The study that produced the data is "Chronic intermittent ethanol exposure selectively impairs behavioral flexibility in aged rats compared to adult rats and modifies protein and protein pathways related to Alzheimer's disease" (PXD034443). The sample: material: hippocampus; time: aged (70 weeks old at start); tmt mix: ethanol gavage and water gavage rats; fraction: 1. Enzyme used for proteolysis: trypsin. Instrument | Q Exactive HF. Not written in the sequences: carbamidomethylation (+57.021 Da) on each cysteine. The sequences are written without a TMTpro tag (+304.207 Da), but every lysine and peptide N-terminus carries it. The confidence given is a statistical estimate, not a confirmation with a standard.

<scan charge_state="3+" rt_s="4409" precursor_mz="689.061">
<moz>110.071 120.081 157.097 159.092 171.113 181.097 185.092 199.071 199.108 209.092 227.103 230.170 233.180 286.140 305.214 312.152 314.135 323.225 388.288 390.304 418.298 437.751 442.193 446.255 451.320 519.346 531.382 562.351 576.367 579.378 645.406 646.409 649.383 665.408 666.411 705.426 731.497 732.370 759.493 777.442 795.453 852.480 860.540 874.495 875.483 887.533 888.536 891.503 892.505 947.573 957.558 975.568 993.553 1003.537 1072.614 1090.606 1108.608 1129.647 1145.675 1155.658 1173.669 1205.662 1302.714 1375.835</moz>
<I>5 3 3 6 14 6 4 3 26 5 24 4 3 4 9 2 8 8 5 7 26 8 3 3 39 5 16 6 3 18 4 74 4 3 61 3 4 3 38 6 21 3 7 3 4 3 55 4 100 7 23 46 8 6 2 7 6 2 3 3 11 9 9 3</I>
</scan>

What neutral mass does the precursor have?
2064.161 Da, from (m/z − 1.00728) × 3.

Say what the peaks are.
157.097,int. SP-CO
171.113,int. PT-CO
181.097,int. PT-H2O
185.092,int. SP
199.108,int. PT
209.092,int. PE-H2O
227.103,int. PE
286.140,int. SPT
305.214,whole tag
314.135,int. ESP
390.304,a1
418.298,b1
437.751,y5-H2O²⁺
442.193,int. PESQ
451.320,y1
531.382,b2
562.351,y2-NH3
579.378,y2
646.409,b3
649.383,y3-NH3
666.411,y3
731.497,a4
759.493,b4
777.442,y4-H2O
795.453,y4
860.540,a5
874.495,y5-H2O
875.483,y5-NH3
888.536,b5
892.505,y5
947.573,a6
957.558,b6-H2O
975.568,b6
993.553,y6
1072.614,b7
1090.606,y7
1145.675,a8
1155.658,b8-H2O
1173.669,b8

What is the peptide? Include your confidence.
* LIDLESPTPESQK | 99%

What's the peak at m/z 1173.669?
The peak at m/z 1173.669 is b8: the first 8 residues (LIDLESPT), charge 1+.

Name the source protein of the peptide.
Signal-induced proliferation-associated 1-like protein 1 (Sipa1l1, O35412), residues 1562 to 1574 (not unique: other genes encoding it, 1).

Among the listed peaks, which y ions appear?
y1, y2, y3, y4, y5, y6 and y7.

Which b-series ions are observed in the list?
b1, b2, b3, b4, b5, b6, b7 and b8.